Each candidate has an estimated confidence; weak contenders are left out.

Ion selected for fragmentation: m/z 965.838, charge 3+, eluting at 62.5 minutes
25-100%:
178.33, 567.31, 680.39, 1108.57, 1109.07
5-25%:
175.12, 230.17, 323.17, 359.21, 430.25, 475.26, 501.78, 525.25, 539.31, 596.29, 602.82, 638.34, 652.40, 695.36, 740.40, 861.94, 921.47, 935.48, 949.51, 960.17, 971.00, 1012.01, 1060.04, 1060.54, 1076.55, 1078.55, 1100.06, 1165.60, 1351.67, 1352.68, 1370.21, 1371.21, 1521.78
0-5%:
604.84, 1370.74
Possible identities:
  [+229.1629]-EAHLPPGAMAAVGLSWEEC[+57.0215]K[+229.1629]QR [secure]
Calculated monoisotopic mass: 2894.4937 Da | Matched intensity: 79% | Backbone bonds with an ion: 13 of 21 | Protein: Fatty acid synthase (FASN, P49327) | Protein positions: 612-633 | Species: Homo sapiens | Observed mass: 2894.492 Da | Order not fixed by the main ion series: P6-A8, M9-A10, G13-L14, S15-W16, E18-Q21
Ion assignments: {"175.12": "y1+", "230.17": "cleaved tag", "323.17": "internal PPGA", "359.21": "b1+", "430.25": "b2+", "475.26": "y5++", "501.78": "b8++", "525.25": "internal PPGAMA", "539.31": "a3+", "567.31": "b3+", "602.82": "b10++", "638.34": "b11++", "652.40": "a4+", "680.39": "b4+", "949.51": "y5+", "960.17": "parent-NH3+++", "1060.04": "y17++", "1060.54": "y6-H2O+", "1078.55": "y6+", "1100.06": "y18-NH3++", "1108.57": "y18++", "1109.07": "y18++ M+1", "1351.67": "y8+", "1352.68": "b21-NH3++", "1521.78": "y10+"}

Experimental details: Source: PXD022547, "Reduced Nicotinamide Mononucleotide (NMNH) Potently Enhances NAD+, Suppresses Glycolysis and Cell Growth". Organism of origin: Homo sapiens. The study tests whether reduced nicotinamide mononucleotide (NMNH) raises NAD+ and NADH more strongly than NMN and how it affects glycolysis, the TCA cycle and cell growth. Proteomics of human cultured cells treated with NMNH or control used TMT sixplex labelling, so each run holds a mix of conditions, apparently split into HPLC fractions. Recorded for this sample: material: cultured cells. The protein sample was treated with trypsin for digestion. Fragmentation by HCD; spectra measured on Orbitrap Fusion Lumos.